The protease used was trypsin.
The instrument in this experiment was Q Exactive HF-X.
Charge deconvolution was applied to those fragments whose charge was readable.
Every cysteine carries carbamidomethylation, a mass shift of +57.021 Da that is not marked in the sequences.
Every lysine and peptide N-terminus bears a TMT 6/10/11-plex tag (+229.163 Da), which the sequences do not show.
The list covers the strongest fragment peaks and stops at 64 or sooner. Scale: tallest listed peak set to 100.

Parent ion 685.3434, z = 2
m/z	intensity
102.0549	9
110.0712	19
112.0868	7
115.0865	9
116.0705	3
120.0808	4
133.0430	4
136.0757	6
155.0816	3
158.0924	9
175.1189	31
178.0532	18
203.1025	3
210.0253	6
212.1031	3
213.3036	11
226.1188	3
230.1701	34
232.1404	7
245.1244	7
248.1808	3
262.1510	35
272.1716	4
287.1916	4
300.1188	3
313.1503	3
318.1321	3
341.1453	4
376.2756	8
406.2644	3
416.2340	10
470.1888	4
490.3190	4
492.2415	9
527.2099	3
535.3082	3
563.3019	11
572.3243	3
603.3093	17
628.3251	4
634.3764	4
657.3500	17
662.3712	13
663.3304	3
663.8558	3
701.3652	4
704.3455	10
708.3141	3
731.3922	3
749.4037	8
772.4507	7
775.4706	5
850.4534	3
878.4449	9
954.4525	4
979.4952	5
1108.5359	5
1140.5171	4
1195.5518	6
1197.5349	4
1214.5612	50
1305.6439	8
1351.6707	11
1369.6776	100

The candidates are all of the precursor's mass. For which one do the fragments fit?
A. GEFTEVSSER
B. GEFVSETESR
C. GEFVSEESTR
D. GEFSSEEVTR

B. Ion types: b and y; matched: 7 for A, 13 for B, 11 for C and 6 for D.

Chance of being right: 99%
Peak identities: 102.0549 (immonium E); 112.0868 (immonium R-17); 120.0808 (immonium F); 158.0924 (y1-17); 175.1189 (y1); 230.1701 (cleaved tag); 245.1244 (y2-17); 262.1510 (y2); 287.1916 (b1); 300.1188 (int(SET-18)); 318.1321 (int(SET)); 416.2340 (b2); 492.2415 (y4); 535.3082 (a3); 563.3019 (b3); 634.3764 (a4); 662.3712 (b4); 708.3141 (y6); 731.3922 (b5-18); 749.4037 (b5); 850.4534 (a6); 878.4449 (b6); 954.4525 (y8); 979.4952 (b7); 1108.5359 (b8); 1369.6776 (precursor)